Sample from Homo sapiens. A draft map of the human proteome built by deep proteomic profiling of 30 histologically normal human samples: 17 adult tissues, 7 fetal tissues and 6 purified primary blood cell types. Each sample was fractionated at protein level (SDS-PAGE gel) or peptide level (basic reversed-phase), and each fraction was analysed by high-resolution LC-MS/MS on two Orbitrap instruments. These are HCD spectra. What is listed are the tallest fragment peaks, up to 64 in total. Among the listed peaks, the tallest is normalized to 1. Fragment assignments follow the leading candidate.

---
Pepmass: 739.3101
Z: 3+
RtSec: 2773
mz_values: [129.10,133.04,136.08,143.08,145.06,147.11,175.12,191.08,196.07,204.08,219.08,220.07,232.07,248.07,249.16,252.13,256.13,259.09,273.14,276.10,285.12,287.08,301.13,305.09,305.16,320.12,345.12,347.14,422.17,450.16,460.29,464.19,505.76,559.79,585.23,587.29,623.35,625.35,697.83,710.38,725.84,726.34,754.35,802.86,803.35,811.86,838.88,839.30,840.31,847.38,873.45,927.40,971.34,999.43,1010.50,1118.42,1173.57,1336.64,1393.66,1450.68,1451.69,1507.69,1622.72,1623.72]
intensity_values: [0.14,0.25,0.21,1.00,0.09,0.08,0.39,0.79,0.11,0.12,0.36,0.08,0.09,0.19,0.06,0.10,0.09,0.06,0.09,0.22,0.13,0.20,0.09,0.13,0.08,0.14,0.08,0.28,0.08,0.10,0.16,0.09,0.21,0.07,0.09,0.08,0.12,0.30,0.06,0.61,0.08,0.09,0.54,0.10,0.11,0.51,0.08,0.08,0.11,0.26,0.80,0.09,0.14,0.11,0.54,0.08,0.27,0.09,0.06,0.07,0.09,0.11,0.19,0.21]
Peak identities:
873.45,y7+
191.08,a2+
710.38,y6+
754.35,y13++
1010.50,y8+
811.86,y14++
175.12,y1+
219.08,b2+
1173.57,y9+
847.38,y15++
133.04,imm. C(cam)
276.10,b3+
1623.72,y14+ iso1
505.76,y8++
136.08,imm. Y
287.08,int(GSC(cam)-H2O)
1622.72,y14+
248.07,int(SC(cam))
460.29,y4+
305.09,int(GSC(cam))
623.35,y5+
204.08,int(C(cam)A-CO)
803.35,y14-NH3++
1507.69,y13+
999.43,y18++
802.86,y14-H2O++
927.40,y16++
1336.64,y10+
301.13,int(YH)
232.07,int(C(cam)A)
464.19,int(YYH)
726.34,y12++ iso1
145.06,int(GS)
1451.69,y12+ iso1
273.14,int(YH-CO)
587.29,y9++
838.88,y15-NH3++
725.84,y12++
345.12,b4-H2O+
220.07,int(SC(cam)-CO)
1450.68,y12+
1393.66,y11+
Call: SMGSC(cam)AN(deam)GGGYYHYSYSVVR - 99%
Chemical formula: C95H134N26O32S2
Theoretical neutral mass: 2214.9099 Da
Precursor error: -0.6 ppm
Cleavages seen: 16 of 19
Species: Homo sapiens
Order not fixed by the main ion series: S1-M2, S17-V19